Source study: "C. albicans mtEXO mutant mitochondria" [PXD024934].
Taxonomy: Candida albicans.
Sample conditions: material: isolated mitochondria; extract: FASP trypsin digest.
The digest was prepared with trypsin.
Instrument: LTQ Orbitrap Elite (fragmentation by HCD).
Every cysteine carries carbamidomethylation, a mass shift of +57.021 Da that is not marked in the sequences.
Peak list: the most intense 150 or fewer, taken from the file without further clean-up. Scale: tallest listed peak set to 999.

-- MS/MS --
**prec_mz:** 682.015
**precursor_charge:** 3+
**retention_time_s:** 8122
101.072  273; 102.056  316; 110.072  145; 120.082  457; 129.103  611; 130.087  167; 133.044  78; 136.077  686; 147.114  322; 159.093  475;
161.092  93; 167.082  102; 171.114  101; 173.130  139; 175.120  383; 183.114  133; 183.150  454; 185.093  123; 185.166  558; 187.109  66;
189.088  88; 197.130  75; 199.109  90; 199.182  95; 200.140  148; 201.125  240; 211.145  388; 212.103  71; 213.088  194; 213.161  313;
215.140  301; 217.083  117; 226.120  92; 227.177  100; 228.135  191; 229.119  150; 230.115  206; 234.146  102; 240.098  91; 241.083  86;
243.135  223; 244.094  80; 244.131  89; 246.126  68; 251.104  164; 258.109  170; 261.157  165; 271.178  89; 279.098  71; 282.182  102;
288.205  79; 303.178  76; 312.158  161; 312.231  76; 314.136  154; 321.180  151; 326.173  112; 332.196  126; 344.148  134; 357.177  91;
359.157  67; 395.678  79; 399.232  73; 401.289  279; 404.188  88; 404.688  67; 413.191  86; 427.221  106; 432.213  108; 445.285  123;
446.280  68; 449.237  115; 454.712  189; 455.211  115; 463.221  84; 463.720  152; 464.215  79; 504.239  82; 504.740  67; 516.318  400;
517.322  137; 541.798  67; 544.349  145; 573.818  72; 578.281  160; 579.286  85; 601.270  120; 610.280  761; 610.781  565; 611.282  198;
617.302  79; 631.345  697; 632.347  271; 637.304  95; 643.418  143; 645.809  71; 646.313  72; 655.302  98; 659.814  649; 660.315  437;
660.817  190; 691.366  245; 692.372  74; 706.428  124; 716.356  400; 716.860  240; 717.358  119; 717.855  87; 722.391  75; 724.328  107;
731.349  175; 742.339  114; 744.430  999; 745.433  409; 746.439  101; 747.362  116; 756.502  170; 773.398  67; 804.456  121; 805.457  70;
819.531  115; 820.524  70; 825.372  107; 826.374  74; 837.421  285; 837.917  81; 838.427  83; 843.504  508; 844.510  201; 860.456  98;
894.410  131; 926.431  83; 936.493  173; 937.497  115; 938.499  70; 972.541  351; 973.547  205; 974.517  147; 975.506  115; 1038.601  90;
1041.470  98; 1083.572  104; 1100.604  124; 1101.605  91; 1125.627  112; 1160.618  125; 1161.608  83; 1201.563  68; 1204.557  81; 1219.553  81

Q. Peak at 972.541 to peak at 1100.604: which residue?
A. Measured gap 128.063 versus residue mass 128.059: a match to glutamine (Q).

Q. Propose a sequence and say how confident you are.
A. TPDLGGNSTTQEVIDDIIR
Conf.: 99%

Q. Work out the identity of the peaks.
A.
mz,ion
175.12,y1 +R
288.21,y2 +I
401.29,y3 +I
516.32,y4 +D
631.35,y5 +D
744.43,y6 +I
843.50,y7 +V
972.54,y8 +E
1100.60,y9 +Q
199.11,b2 +TP
314.14,b3 +D
427.22,b4 +L
655.30,b7 +GGN
742.34,b8 +S
271.18,y2-NH3
1083.57,y9-NH3
541.80,y9-H2O++
637.30,b7-H2O
724.33,b8-H2O
825.37,b9-H2O
926.43,b10-H2O
171.11,a2
228.14,int(LGG)
326.17,int(PDL)
344.15,int(IDD)
357.18,int(QEV)
359.16,int(TQE)
101.07,Q immonium
102.06,E immonium
517.32,y4 isotope
632.35,y5 isotope
745.43,y6 isotope
746.44,y6 2nd isotope
826.37,b9-H2O isotope
844.51,y7 isotope
973.55,y8 isotope
1101.61,y9 isotope
Likely interfering peptide: IVTDKELTNCLLVVLANK (3+, m/z 681.73): y1 147.11, b2 213.16, y2 261.16, y3 332.20, y5 544.35, y6 643.42, y7 756.50